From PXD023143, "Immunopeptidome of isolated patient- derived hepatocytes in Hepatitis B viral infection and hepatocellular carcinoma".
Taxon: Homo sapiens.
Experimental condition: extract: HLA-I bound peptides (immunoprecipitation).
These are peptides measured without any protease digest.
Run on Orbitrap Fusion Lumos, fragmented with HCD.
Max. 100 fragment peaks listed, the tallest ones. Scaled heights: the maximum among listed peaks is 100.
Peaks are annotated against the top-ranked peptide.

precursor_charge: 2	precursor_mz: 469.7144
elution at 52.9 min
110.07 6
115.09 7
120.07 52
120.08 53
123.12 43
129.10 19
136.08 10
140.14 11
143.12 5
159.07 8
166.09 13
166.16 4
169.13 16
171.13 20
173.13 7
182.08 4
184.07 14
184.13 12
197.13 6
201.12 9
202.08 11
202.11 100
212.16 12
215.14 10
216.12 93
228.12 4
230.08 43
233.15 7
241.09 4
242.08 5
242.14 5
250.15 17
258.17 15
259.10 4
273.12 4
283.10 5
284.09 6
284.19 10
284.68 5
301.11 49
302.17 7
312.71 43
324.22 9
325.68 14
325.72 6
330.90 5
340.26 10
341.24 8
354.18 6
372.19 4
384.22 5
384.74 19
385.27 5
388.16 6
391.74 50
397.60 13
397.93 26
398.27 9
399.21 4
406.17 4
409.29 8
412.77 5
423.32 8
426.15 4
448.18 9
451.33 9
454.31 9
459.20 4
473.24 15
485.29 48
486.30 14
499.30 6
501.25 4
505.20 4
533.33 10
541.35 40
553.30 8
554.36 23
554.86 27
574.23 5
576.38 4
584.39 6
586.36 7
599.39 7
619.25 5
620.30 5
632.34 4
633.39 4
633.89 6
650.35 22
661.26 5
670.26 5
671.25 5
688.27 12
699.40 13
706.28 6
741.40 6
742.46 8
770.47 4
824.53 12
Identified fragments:
y1 120.07
imm(F) 120.08
a2 202.08
y2-H2O 215.14
b2 230.08
y2 233.15
internal GGGS 259.10
a3 273.12
b3-H2O 283.10
b3-NH3 284.09
b3 301.11
y3-H2O 302.17
b4 448.18
y6-H2O 473.24
b5 505.20
b7 619.25
y7-H2O 620.30
b8-H2O 688.27
b8 706.28
Leading candidate: NDAFGGGSLT
Confidence in the match: firm
Chemical formula: C39H59N11O16; Bond coverage: 7 of 9; Precursor neutral mass: 937.414 Da; Residues the ladder does not order: N1-D2